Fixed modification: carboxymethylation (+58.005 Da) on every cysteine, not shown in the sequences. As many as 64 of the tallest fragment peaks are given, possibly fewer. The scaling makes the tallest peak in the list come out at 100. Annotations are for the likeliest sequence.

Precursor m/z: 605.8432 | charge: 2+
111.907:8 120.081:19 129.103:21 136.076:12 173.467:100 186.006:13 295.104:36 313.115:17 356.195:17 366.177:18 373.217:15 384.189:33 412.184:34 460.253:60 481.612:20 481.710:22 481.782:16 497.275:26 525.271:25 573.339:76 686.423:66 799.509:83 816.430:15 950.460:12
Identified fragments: 373.217 = y3+ +PTR; 460.253 = y4+ +S; 573.339 = y5+ +L; 686.423 = y6+ +I; 799.509 = y7+ +L; 313.115 = b4+; 412.184 = b5+ +V; 525.271 = b6+ +L; 356.195 = y3-NH3+; 295.104 = b4-H2O+; 384.189 = a5+; 497.275 = a6+
Possible sequences: {"N(-17.03)GTGVLILSPTR": "favoured, 70%"}
Observed mass: 1209.672 Da

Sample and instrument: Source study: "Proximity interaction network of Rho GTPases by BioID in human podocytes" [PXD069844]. The sample analysed here came from Homo sapiens. Digestion was done with trypsin. Recorded on Orbitrap Fusion.